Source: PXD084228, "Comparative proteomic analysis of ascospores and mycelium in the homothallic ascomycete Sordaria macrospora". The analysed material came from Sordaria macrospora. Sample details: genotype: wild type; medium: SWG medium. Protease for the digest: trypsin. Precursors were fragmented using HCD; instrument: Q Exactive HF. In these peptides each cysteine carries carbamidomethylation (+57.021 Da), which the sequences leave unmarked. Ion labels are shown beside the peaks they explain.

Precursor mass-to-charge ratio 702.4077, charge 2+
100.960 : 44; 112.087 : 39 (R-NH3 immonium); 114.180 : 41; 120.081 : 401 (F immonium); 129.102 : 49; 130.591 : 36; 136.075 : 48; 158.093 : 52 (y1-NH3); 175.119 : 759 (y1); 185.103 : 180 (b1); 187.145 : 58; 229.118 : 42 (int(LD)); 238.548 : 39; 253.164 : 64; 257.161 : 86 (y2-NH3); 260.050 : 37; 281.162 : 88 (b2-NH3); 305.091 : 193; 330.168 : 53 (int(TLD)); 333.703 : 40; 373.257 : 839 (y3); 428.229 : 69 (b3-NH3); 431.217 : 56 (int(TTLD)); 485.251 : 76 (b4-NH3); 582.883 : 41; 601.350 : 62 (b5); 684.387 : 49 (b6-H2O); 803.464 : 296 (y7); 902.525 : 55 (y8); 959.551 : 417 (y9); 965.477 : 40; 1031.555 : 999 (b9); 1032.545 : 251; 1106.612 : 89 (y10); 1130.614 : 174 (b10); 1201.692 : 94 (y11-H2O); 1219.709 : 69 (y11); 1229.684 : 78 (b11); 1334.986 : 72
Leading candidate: (fo)-RLFGVTTLDVVR
Match confidence: probable, 90%
Mods: formylation on the N-terminus
Chemical formula: C63H106N18O18
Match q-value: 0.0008
Protein: Malate dehydrogenase (SMACR_08400, A0A8S8ZBS2)
Residues whose order the peaks leave open: T6-D9